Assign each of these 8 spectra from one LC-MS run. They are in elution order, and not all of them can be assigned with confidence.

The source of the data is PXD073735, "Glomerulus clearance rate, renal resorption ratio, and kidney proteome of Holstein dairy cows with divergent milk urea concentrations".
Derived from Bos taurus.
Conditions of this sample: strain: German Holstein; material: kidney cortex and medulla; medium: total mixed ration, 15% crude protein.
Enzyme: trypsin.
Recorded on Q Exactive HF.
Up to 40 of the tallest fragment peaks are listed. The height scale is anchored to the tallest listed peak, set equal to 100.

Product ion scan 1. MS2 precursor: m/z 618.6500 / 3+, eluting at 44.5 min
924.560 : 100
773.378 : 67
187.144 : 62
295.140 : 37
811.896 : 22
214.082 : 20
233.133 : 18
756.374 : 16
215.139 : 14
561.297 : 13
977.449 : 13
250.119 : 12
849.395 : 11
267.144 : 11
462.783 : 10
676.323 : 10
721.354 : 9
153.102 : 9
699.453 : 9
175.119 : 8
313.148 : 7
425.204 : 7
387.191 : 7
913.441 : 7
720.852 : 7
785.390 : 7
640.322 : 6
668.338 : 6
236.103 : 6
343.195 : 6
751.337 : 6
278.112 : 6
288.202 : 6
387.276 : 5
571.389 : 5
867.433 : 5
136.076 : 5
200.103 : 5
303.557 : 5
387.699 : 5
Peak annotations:
175.119 → y1
288.202 → y2
561.297 → y5
676.323 → y6
773.378 → y7
387.191 → y7^2
720.852 → y14^2
756.374 → y15^2
215.139 → b2
343.195 → b3
811.896 → y16-NH3^2
187.144 → a2
200.103 → int QA
721.354 → y14^2 isotope
Peptide candidates:
* TLQAGLSSSHVPN[+0.9840]GESLR - 0.90
Molecular formula: C77H128N24O29 | Share of listed intensity explained: 42% | Bond coverage: 8 of 17 | Measured neutral mass: 1852.928 Da | Order not fixed by the main ion series: T1-L2, G5-V11, G14-S16

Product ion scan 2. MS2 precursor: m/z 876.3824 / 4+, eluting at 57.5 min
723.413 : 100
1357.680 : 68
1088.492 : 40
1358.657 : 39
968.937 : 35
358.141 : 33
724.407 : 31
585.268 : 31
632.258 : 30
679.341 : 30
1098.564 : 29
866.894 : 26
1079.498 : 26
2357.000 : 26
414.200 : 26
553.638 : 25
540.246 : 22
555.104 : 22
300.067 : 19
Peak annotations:
723.413 → y7
1357.680 → y13
679.341 → y13^2
632.258 → b7
358.141 → int PME
414.200 → int VQEG
585.268 → int PMEVQ
Peptide candidates:
* QGSGSSQPMEVQEGYGFGSDDPYSSAEPHVSGVK isolated at M+2 - 0.30
* QGSGSSQPMEVQ[+0.9840]EGYGFGSDDPYSSAEPHVSGVK isolated at M+1 - 0.20
The 1 Da shift has two readings: isotope or deamidation.
Measured neutral mass: 3501.500 Da (M+2 peak)

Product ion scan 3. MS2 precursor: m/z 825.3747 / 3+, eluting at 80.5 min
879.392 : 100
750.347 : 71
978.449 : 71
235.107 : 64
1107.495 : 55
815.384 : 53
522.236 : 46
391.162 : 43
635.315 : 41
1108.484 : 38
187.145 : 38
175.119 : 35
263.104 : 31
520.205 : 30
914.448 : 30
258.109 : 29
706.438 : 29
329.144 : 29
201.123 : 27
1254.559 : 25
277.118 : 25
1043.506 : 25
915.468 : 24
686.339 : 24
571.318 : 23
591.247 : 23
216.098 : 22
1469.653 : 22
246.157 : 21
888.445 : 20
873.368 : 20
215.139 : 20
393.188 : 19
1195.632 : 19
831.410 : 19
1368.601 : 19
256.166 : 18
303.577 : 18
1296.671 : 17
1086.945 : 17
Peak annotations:
175.119 → y1
246.157 → y2
393.188 → y3
522.236 → y4
635.315 → y5
750.347 → y6
879.392 → y7
978.449 → y8
1107.495 → y9
1254.559 → y10
1368.601 → y11
1469.653 → y12
263.104 → b2
391.162 → b3
520.205 → b4
591.247 → b5
571.318 → y5-CH4SO
1043.506 → y9-CH4SO
873.368 → b9-H2O
235.107 → a2
187.145 → int LT-CO
215.139 → int LT
216.098 → int TN
258.109 → int QE
277.118 → int FE
329.144 → int QEA
Peptide candidates:
* DFQEAGGSVLTNFEVEDIEM[+15.9949]AR isolated at M+1 - 0.95
Molecular formula: C105H161N27O40S | Share of listed intensity explained: 73% | Bond coverage: 16 of 21 | Measured neutral mass: 2473.102 Da (M+1 peak) | Order not fixed by the main ion series: D1-F2, G6-L10

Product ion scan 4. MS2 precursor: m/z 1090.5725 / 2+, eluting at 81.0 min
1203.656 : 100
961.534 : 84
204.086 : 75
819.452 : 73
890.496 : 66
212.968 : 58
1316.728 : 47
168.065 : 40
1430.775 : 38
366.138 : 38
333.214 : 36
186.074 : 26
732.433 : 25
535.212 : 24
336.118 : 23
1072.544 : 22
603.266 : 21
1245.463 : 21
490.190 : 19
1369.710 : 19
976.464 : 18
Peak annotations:
333.214 → y3
732.433 → y8
819.452 → y9
890.496 → y10
961.534 → y11
1203.656 → y13
1316.728 → y14
1430.775 → y15
976.464 → b9
603.266 → b6-H2O
1072.544 → b10-NH3
336.118 → int YGD
Peptide candidates:
* LTYGDAQNLLEAASSGAALSVK isolated at M+1 - 0.90
Molecular formula: C94H155N25O34 | Share of listed intensity explained: 63% | Bond coverage: 8 of 21 | Measured neutral mass: 2179.130 Da (M+1 peak) | Order not fixed by the main ion series: L1-Q7, L10-E11, S15-L19, S20-K22

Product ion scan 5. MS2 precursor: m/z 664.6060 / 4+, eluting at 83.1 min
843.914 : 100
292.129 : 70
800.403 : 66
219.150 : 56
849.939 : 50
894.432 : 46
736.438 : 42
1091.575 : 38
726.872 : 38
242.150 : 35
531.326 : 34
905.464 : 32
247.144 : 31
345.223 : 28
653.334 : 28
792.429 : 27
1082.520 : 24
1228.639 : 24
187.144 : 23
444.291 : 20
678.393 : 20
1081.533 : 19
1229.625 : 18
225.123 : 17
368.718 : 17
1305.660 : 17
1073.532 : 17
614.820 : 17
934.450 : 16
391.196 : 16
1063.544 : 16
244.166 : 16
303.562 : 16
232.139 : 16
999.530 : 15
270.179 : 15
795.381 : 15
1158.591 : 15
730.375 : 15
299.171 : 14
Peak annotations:
232.139 → y2
345.223 → y3
444.291 → y4
531.326 → y5
678.393 → y6
792.429 → y7
1091.575 → y10
1228.639 → y11
614.820 → y11^2
795.381 → y14^2
843.914 → y15^2
894.432 → y16^2
242.150 → b2
299.171 → b3
1063.544 → y20-H2O^2
225.123 → b2-NH3
736.438 → b8-H2O
270.179 → int GLV
Peptide candidates:
* LQGLVAATITPMTEHGEINFSVIGR isolated at M+1 - 0.99
Molecular formula: C117H192N32O36S | Share of listed intensity explained: 46% | Bond coverage: 13 of 24 | Measured neutral mass: 2654.395 Da (M+1 peak) | Order not fixed by the main ion series: L1-Q2, L4-I9, M12-E14, G16-I18, G24-R25

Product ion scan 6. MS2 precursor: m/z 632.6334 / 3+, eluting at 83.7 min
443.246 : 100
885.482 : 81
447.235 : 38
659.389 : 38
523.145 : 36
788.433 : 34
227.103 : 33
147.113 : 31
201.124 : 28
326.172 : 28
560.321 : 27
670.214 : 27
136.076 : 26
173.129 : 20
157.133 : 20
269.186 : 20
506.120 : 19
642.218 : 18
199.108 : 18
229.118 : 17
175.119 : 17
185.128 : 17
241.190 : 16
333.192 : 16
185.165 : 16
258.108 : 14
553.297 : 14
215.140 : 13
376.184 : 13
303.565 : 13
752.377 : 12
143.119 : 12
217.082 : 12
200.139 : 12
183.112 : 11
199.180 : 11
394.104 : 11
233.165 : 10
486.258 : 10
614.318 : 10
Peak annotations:
147.113 → y1
333.192 → y2
447.235 → y3
560.321 → y4
659.389 → y5
788.433 → y6
885.482 → y7
443.246 → y7^2
394.104 → b3
523.145 → b4
670.214 → b5
506.120 → b4-NH3
642.218 → a5
199.108 → int PE-CO
201.124 → int LD-CO
227.103 → int PE
229.118 → int LD
258.108 → int QE
326.172 → int DLP
376.184 → int FLD
553.297 → int PEVIN
Peptide candidates:
* NC[+47.9847]QEFLDLPEVINWK - 0.85
Molecular formula: C84H126N20O28S | Share of listed intensity explained: 70% | Bond coverage: 10 of 14 | Measured neutral mass: 1894.878 Da | Order not fixed by the main ion series: N1-Q3, L6-L8

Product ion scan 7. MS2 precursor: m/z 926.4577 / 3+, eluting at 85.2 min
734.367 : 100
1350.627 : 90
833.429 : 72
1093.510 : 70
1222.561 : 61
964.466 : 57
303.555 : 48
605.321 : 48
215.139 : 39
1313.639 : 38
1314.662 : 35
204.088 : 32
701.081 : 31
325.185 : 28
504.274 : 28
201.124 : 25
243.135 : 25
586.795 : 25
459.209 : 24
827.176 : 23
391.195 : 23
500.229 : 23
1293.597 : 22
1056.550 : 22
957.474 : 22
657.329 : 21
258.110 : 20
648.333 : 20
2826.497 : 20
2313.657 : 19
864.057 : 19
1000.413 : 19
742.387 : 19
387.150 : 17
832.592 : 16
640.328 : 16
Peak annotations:
391.195 → y3
504.274 → y4
605.321 → y5
734.367 → y6
833.429 → y7
964.466 → y8
1093.510 → y9
1222.561 → y10
1293.597 → y11
1350.627 → y12
215.139 → b2
459.209 → b4
957.474 → b8
1056.550 → b9
1313.639 → b12
657.329 → b12^2
742.387 → b14^2
648.333 → b12-H2O^2
243.135 → int EL
387.150 → int GAEE
Peptide candidates:
* TIDELKEQVDAALGAEEMVETLTDR isolated at M+1 - 0.99
Molecular formula: C116H194N30O46S | Share of listed intensity explained: 67% | Bond coverage: 15 of 24 | Measured neutral mass: 2776.351 Da (M+1 peak) | Order not fixed by the main ion series: T1-I2, D3-E4, L5-Q8, D10-A12, T23-R25

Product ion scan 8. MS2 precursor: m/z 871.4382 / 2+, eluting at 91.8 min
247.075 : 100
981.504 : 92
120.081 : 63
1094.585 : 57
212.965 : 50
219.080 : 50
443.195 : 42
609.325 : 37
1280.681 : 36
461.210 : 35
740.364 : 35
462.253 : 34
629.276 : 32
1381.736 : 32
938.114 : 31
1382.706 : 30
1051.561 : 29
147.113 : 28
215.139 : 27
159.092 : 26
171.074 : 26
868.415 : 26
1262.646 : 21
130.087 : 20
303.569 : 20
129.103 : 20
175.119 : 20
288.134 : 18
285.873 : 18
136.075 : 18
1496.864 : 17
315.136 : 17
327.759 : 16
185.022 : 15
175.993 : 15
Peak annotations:
147.113 → y1
462.253 → y4
609.325 → y5
740.364 → y6
868.415 → y7
981.504 → y8
1094.585 → y9
1280.681 → y10
1381.736 → y11
247.075 → b2
461.210 → b4
129.103 → y1-H2O
130.087 → y1-NH3
1262.646 → y10-H2O
443.195 → b4-H2O
629.276 → b5-H2O
219.080 → a2
215.139 → int IT
288.134 → int TW
120.081 → immonium F
159.092 → immonium W
Peptide candidates:
* DMITWILQMFDTVK isolated at M+1 - 0.99
Molecular formula: C80H125N17O22S2 | Share of listed intensity explained: 72% | Bond coverage: 10 of 13 | Measured neutral mass: 1740.862 Da (M+1 peak) | Order not fixed by the main ion series: D1-M2, D11-V13